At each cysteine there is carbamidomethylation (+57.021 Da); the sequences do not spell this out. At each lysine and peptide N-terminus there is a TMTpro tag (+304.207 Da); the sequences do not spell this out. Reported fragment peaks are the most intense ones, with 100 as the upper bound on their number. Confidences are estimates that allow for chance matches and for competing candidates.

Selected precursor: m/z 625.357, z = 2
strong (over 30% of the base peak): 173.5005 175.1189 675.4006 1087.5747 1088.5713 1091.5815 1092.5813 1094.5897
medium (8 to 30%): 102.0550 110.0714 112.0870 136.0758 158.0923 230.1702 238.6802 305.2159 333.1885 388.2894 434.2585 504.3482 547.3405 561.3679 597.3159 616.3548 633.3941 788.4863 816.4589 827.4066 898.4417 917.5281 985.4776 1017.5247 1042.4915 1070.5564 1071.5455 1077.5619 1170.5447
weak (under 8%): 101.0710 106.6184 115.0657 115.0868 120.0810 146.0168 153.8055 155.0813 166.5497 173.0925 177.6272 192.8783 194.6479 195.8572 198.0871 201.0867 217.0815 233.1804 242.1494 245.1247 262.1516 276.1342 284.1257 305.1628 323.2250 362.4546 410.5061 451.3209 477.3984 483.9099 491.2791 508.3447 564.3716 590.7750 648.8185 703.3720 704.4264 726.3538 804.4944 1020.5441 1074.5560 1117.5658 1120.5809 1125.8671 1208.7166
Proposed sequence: ELQIEASR
Reliability: 99%
Theoretical neutral mass: 1248.6999 Da
Share of listed intensity explained: 24%
Cleavages seen: 7 of 7
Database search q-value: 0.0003
Order taken from the database: none
What each peak is: y1 175.12 | y2 262.15 | y3 333.19 | y6 703.37 | y7 816.46 | b1 434.26 | b2 547.34 | b3 675.40 | b4 788.49 | b5 917.53 | y1-NH3 158.09 | y2-NH3 245.12 | parent-H2O 2+ 616.35 | imm(Q) 101.07 | imm(E) 102.06 | imm(R-NH3) 112.09 | cleaved tag 305.22

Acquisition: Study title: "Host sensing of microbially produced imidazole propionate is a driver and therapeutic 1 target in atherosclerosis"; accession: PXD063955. Material from Mus musculus was analysed. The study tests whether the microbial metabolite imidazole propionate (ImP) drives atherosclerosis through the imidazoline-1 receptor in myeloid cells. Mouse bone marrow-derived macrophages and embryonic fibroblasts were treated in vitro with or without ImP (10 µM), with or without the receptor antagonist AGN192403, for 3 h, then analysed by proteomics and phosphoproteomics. Enzymatic digestion was performed using trypsin. MS2 spectra: HCD, acquired on Orbitrap Fusion.